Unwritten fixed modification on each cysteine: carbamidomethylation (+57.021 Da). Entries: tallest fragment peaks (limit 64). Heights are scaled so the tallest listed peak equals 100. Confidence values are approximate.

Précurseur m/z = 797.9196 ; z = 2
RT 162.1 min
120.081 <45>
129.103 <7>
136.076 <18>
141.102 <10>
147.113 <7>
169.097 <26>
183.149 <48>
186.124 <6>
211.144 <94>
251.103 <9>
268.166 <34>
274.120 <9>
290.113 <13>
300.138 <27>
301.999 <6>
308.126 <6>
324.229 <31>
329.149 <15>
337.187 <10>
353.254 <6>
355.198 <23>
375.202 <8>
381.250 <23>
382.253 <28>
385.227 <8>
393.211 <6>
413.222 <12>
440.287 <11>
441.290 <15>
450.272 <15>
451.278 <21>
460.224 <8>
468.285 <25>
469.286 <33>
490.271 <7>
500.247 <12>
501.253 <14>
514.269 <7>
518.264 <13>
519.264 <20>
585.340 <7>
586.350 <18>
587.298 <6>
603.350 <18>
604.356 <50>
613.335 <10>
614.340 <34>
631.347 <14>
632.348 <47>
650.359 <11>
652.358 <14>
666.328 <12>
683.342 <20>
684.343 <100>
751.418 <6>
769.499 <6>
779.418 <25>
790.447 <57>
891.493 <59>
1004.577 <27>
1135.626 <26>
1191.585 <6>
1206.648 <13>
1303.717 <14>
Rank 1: GSFPAMITPAYQIAK (99%)
Elemental formula: C74H115N17O20S | Monoisotopic mass: 1593.8225 Da | Precursor error: +1.3 ppm | Share of listed intensity explained: 26% | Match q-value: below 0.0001 | Protein match: Nebulin-related-anchoring protein (NRAP, Q86VF7) | Taxon: Homo sapiens | Observed mass: 1593.825 Da | Stretches of unproven order: G1-F3, P9-A14
Annotated peaks: 147.11 = y1, 790.45 = y7, 891.49 = y8, 1004.58 = y9, 1135.63 = y10, 1206.65 = y11, 1303.72 = y12, 652.36 = y12++, 460.22 = b5, 129.10 = y1-H2O, 274.12 = b3-H2O, 300.14 = PAM internal, 413.22 = PAMI internal, 514.27 = PAMIT internal, 120.08 = immonium F, 136.08 = immonium Y

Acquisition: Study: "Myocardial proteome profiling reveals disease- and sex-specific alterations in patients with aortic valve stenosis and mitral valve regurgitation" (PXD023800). Taxonomy: Homo sapiens. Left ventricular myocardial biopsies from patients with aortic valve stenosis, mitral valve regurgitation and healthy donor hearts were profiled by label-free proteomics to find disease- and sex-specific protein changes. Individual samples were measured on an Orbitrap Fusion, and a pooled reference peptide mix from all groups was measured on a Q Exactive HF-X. The sample: run type: pooled QC; method: Q Exactive HF-X, label-free data-dependent acquisition, unfractionated. Proteolysis was carried out with trypsin. Fragmentation technique: HCD.